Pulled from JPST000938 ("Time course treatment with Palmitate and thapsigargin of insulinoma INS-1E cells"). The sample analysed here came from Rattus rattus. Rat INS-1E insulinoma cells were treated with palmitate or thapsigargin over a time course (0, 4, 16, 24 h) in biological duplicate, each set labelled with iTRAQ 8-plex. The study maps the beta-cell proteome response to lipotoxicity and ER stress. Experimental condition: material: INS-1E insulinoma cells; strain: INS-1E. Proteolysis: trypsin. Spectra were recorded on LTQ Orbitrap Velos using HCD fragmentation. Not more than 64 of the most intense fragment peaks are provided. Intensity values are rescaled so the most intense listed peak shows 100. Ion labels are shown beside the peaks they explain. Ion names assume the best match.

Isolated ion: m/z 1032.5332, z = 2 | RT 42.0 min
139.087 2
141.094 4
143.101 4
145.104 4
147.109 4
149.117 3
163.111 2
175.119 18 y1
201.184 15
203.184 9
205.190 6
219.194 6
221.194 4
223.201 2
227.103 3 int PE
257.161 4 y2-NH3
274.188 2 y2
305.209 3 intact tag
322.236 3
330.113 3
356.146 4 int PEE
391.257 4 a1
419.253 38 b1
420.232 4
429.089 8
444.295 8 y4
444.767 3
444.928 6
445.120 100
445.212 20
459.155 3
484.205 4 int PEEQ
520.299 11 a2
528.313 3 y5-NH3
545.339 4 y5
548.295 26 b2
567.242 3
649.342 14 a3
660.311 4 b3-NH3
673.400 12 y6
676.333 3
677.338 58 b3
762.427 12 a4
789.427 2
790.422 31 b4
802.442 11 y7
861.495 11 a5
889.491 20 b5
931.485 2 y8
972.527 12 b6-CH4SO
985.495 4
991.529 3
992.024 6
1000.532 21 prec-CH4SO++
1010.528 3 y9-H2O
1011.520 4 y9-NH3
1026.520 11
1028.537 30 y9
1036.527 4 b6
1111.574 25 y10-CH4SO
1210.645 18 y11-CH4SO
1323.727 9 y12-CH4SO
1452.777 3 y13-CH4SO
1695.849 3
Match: [iTRAQ8plex]-NEEIVM[Oxidation]PEEQTGLVR (secure)
Modifications: an iTRAQ 8-plex tag on the N-terminus and oxidation on M6; Formula: C80[13C]7H146N23[15N]O31S; Monoisotopic mass: 2063.0512 Da; Error: +0.3 ppm; Cleavages seen: 13 of 14; Protein match: Golgi brefeldin A resistant guanine nucleotide exchange factor 1 (Gbf1, F1M8X9); Measured neutral mass: 2063.052 Da; Order not fixed by the main ion series: G12-L13